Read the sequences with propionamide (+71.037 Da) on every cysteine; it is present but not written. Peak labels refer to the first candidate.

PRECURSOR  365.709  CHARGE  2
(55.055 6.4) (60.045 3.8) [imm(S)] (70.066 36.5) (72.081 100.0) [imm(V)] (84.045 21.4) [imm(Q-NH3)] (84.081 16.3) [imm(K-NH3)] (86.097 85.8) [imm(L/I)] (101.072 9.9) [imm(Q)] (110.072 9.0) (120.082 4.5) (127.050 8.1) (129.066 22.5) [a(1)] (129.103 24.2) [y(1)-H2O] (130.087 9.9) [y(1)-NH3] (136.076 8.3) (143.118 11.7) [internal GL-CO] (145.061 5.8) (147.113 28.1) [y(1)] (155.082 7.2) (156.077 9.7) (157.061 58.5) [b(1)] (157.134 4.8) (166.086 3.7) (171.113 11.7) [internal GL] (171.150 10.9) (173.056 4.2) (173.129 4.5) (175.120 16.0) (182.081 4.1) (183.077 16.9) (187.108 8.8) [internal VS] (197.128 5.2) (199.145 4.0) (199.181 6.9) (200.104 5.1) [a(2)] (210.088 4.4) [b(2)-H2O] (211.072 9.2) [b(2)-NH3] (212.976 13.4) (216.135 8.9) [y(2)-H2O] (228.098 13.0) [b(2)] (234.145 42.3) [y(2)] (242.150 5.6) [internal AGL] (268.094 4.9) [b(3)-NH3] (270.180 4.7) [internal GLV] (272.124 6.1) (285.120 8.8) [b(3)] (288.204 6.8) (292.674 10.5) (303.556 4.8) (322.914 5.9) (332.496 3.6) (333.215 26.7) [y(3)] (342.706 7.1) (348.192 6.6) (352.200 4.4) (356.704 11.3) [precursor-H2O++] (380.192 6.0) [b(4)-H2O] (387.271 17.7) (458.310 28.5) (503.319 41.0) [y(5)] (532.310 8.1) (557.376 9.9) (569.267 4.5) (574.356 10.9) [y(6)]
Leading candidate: [Formyl]-QAGLVSK
Estimated confidence: fairly confident
Other possibilities: n/a
Calculated mass: 729.4021 Da; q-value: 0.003; Observed mass: 729.403 Da; Stretches of unproven order: none

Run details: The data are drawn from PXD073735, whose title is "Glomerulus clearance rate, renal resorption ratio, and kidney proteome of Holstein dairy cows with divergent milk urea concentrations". This one is from Bos taurus. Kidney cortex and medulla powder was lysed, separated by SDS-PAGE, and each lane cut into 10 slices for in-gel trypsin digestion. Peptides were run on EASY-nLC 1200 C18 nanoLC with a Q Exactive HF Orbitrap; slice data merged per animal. Conditions of this sample: strain: German Holstein; material: kidney cortex and medulla; medium: total mixed ration, 15% crude protein. The protease used was trypsin. The peptides were measured on Q Exactive HF.